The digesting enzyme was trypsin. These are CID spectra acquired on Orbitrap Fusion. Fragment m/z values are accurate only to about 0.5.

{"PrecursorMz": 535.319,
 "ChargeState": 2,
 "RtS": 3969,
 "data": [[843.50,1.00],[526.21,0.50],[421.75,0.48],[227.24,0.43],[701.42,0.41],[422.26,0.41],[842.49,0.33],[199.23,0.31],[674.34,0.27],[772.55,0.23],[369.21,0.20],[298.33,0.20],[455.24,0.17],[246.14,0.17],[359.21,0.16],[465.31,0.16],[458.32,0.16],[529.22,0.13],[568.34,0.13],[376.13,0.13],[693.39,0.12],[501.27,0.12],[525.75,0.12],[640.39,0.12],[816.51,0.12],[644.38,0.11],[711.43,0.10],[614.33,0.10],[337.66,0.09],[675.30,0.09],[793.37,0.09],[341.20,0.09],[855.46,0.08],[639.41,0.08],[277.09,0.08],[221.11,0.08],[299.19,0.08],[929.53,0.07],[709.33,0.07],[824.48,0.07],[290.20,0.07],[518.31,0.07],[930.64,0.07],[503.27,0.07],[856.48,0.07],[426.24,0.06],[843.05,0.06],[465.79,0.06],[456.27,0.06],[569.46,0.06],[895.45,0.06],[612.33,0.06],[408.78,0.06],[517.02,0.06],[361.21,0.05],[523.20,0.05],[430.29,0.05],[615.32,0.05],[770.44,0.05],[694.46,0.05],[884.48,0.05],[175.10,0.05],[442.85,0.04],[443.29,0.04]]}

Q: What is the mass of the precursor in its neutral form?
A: 1068.623 Da, from (m/z − 1.00728) × 2.

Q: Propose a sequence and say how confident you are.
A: LLAAGDAVLAR
Confidence: 99%

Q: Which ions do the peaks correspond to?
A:
843.50 y9
526.21 prec-H2O^2+
227.24 b2
701.42 y7
422.26 y9^2+
199.23 a2
772.55 y8
369.21 b4
298.33 b3
246.14 y2
359.21 y3
458.32 y4
529.22 y5
693.39 b8-H2O
644.38 y6
711.43 b8
341.20 y3-H2O or a4
824.48 b9
426.24 b5
895.45 b10
612.33 b7
694.46 b8-H2O 13C
175.10 y1

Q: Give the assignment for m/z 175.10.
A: m/z 175.10 is due to y1, that is, the last residue (R), charge 1+.

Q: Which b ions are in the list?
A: b2, b3, b4, b5, b7, b8, b9 and b10.